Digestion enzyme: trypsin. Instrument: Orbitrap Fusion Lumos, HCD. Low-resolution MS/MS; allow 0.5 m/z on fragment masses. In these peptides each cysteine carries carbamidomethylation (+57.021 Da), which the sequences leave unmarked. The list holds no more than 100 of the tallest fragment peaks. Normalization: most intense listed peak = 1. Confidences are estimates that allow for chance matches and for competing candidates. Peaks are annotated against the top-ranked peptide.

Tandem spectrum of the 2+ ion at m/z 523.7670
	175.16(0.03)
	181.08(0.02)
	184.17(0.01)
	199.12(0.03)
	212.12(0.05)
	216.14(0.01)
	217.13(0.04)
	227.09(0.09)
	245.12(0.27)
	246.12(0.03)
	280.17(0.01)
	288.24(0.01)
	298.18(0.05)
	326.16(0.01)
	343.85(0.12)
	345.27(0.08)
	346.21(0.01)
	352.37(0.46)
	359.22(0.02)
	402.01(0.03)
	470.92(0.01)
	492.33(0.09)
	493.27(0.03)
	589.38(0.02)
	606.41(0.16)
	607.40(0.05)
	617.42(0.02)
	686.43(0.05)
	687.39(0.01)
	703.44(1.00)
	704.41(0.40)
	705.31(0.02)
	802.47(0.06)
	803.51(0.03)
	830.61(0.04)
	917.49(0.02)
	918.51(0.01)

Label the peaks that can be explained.
175.16 -> y1+ | 288.24 -> y2+ | 345.27 -> y3+ | 492.33 -> y4+ | 606.41 -> y5+ | 703.44 -> y6+ | 352.37 -> y6++ | 802.47 -> y7+ | 402.01 -> y7++ | 917.49 -> y8+ | 245.12 -> b2+ | 589.38 -> y5-NH3+ | 686.43 -> y6-NH3+ | 227.09 -> b2-H2O+ | 326.16 -> b3-H2O+ | 217.13 -> a2+ | 493.27 -> y4+ M+1 | 607.40 -> y5+ M+1 | 687.39 -> y6-NH3+ M+1 | 704.41 -> y6+ M+1 | 803.51 -> y7+ M+1 | 918.51 -> y8+ M+1

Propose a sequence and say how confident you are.
EDVPNFGLR - confident

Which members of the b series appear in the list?
b2.